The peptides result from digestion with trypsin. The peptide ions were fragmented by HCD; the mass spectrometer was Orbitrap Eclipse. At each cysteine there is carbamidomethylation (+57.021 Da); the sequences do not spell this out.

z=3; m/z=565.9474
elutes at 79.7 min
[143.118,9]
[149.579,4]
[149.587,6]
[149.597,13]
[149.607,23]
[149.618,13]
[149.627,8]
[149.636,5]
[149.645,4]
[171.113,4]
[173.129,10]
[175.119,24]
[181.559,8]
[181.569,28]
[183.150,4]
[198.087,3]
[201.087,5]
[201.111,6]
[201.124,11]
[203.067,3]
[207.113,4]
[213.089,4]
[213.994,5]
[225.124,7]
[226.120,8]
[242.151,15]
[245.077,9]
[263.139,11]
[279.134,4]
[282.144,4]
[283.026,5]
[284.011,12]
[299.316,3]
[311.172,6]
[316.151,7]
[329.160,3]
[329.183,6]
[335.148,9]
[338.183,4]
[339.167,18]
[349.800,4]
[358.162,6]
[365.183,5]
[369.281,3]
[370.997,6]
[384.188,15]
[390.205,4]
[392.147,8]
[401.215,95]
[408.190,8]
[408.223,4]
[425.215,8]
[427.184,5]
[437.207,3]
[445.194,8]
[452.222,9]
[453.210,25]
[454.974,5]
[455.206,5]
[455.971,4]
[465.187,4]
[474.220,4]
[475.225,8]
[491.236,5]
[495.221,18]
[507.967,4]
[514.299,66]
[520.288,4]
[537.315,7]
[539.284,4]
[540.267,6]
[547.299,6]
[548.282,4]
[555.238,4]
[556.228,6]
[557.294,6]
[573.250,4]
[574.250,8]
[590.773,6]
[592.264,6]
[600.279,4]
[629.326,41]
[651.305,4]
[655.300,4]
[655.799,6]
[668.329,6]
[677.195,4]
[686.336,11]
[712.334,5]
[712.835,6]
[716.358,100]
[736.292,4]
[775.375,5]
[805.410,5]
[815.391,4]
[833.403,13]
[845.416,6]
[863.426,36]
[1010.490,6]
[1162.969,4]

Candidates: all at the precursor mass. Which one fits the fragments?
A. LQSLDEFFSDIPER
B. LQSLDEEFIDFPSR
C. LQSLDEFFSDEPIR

Best fit: A

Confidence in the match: near certain
Ion assignments: y1 +R at 175.119, y3 +PE at 401.215, y3(2+) at 201.111, y4 +I at 514.299, y5 +D at 629.326, y6 +S at 716.358, y7 +F at 863.426, y8 +F at 1010.490, b2 +LQ at 242.151, b3 +S at 329.183, b5 +LD at 557.294, b6 +E at 686.336, b7 +F at 833.403, y3-NH3 at 384.188, y7-H2O at 845.416, b2-NH3 at 225.124, b3-H2O at 311.172, b5-H2O at 539.284, b5-NH3 at 540.267, b6-H2O at 668.329, b7-H2O at 815.391, a7 at 805.410, int SL-CO at 173.129, int SL at 201.124, int SD at 203.067, int DE at 245.077, int SLD at 316.151, int LDE at 358.162, int DEF at 392.147, int SLDE at 445.194